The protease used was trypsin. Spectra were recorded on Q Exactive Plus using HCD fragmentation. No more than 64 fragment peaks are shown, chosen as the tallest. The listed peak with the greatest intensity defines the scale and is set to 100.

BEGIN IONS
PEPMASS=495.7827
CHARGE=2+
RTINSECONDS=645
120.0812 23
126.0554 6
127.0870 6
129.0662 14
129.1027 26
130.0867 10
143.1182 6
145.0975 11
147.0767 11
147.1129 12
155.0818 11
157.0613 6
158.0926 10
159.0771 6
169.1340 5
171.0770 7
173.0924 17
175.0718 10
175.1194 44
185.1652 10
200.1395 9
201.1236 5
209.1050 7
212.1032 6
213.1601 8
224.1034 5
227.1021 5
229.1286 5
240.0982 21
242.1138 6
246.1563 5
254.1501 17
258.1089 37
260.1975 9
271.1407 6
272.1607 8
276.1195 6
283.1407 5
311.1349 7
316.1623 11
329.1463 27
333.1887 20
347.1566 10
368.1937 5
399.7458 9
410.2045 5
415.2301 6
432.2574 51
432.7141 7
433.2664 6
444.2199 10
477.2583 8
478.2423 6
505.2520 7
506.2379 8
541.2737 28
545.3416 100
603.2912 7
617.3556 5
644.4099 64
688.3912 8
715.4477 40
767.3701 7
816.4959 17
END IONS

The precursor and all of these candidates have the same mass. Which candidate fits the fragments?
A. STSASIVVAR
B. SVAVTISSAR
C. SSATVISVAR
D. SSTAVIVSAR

Option: D; peptide: SSTAVIVSAR.

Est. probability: 99%
Peak assignments: 175.12 -> y1, 246.16 -> y2, 333.19 -> y3, 432.26 -> y4, 545.34 -> y5, 644.41 -> y6, 715.45 -> y7, 816.50 -> y8, 175.07 -> b2, 276.12 -> b3, 347.16 -> b4, 158.09 -> y1-NH3, 229.13 -> y2-NH3, 316.16 -> y3-NH3, 415.23 -> y4-NH3, 399.75 -> y8-H2O^2, 157.06 -> b2-H2O, 258.11 -> b3-H2O, 329.15 -> b4-H2O, 147.08 -> a2, 145.10 -> int(TA-CO), 155.08 -> int(TA-H2O), 159.08 -> int(SA), 173.09 -> int(TA), 185.17 -> int(VI-CO), 213.16 -> int(VI), 254.15 -> int(TAV-H2O), 272.16 -> int(TAV)